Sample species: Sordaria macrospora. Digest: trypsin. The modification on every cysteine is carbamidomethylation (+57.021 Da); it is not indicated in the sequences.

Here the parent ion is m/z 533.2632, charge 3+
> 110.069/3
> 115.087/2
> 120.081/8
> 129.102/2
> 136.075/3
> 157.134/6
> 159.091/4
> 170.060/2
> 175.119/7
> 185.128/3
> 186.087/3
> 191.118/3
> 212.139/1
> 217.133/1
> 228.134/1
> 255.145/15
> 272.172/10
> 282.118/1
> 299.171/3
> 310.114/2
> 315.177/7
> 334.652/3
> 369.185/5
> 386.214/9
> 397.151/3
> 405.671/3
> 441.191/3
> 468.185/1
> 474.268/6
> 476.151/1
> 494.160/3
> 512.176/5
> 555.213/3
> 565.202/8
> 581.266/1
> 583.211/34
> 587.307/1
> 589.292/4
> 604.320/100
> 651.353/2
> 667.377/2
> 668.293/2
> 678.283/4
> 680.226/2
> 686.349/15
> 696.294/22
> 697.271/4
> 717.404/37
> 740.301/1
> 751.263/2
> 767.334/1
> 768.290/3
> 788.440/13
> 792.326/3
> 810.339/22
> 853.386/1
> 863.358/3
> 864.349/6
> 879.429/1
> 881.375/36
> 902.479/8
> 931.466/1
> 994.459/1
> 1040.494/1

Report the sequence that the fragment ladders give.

A neutral mass of 1596.768 Da follows from the precursor at m/z 533.2632 with charge 3+.

Beginning at water plus a proton (19.018), read the y ions from the C-terminus:
y1 175.119: +156.101 = R
y2 272.172: +97.053 = P
y3 386.214: +114.042 = N
y5 604.320: +218.106 = a gap (could be A + F, in either order)
y6 717.404: +113.084 = L/I
y7 788.440: +71.036 = A
y8 902.479: +114.039 = N
From the final y ion to the whole peptide (MH+): 695.30 = residues not identified by this step

b fragments, read from the N-terminus, starting with one proton (1.007):
b 310.114: +309.107 = residues not identified by this step
b 397.151: +87.037 = S
b 512.176: +115.025 = D
b 583.211: +71.035 = A
b 696.294: +113.083 = L/I
b 810.339: +114.045 = N
b 881.375: +71.036 = A
b 994.459: +113.084 = L/I

These singly charged ions give only part of the sequence: <309.107>SDALNAL<218.106>NPR. Leu and Ile weigh the same, so both are written L.

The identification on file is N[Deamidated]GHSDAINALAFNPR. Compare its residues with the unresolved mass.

Gap 309.107 -> N[Deamidated]GH (309.107)
Gap 218.106 -> AF (218.106)
Total: 1596.764 Da calculated, 1596.768 Da from the precursor.

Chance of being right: 98%
Matched peaks:
ion	m/z
y1	175.119
y2	272.172
y3	386.214
y5	604.320
y6	717.404
y7	788.440
y8	902.479
b3	310.114
b4	397.151
b5	512.176
b6	583.211
b7	696.294
b8	810.339
b8^2+	405.671
b9	881.375
b9^2+	441.191
b10	994.459
y2-NH3	255.145
y3-NH3	369.185
b5-H2O	494.160
b6-H2O	565.202
b7-H2O	678.283
b8-H2O	792.326
b9-H2O	863.358
b9-NH3	864.349
a3	282.118
a6	555.213
int. AI-CO	157.134
int. AI	185.128
int. NA	186.087
int. IN	228.134
int. AIN	299.171
immonium F	120.081